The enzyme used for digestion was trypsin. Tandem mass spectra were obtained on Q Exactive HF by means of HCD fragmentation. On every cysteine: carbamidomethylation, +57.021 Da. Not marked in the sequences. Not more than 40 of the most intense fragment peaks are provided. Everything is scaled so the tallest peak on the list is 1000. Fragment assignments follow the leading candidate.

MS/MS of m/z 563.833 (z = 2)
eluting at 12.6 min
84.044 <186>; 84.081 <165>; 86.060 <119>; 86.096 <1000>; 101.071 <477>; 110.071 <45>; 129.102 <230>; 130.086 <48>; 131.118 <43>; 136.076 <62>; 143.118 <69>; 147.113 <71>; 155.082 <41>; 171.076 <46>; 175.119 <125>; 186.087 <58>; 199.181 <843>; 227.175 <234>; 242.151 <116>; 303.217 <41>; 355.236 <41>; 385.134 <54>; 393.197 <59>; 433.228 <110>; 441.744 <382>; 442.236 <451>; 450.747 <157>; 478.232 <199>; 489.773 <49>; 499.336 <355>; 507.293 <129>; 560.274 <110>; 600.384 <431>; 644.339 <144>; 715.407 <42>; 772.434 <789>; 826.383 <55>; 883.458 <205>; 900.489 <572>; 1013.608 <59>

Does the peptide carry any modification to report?
The answer is no.

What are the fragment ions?
86.096 immonium L/I, 199.181 a2, 772.434 y7, 900.489 y8, 101.071 immonium Q, 442.236 y8-NH3^2, 600.384 y5, 441.744 y8-H2O^2, 499.336 y4, 227.175 b2, 129.102 y1-H2O, 883.458 y8-NH3, 84.044 immonium Q-NH3, 84.081 immonium K-NH3, 450.747 y8^2, 507.293 y9^2, 242.151 internal LQ, 147.113 y1, 186.087 internal QG, 130.086 y1-NH3, 715.407 y6, 303.217 y2, 355.236 b3

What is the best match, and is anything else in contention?
1. LLQGDTPVRK (confidence 0.99)

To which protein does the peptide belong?
Periostin (POSTN, Q15063), residues 807 to 816.

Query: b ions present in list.
b2 and b3.

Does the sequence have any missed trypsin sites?
Count: 1. Location: after R9.